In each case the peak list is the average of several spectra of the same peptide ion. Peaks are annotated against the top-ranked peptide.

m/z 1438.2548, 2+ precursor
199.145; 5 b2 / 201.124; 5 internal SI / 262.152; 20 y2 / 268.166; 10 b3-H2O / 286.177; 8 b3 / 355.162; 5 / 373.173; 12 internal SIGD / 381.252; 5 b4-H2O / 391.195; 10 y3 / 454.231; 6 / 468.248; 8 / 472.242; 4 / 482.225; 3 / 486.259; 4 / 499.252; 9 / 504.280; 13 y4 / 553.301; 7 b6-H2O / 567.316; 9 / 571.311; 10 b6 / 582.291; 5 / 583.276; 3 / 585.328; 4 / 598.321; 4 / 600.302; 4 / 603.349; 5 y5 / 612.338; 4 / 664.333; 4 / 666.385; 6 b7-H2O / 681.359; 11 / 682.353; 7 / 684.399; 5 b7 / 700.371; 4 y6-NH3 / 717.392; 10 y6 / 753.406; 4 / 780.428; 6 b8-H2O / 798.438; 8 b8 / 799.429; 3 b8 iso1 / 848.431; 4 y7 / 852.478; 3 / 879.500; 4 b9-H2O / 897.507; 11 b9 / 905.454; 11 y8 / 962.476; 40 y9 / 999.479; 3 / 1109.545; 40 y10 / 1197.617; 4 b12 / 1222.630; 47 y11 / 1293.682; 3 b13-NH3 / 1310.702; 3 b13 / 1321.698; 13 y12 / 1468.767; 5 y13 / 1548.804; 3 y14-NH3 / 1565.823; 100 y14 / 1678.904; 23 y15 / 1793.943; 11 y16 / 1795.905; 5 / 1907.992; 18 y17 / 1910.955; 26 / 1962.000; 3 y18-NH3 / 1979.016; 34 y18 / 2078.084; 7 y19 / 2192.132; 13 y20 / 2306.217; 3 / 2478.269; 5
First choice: VVSIGDINVANDLPFVLFGGMNVLESR (confidence 99%)
PTMs: none | Molecular formula: C129H207N33O39S | Monoisotopic mass: 2874.4950 Da | Cleavages seen: 22 of 26 | Protein match: 2-dehydro-3-deoxyphosphooctonate aldolase (kdsA, P0A715) | Protein positions: 5-31 | Taxon: Escherichia coli

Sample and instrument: The sample under study is from Escherichia coli. The spectra were recorded with HCD fragmentation.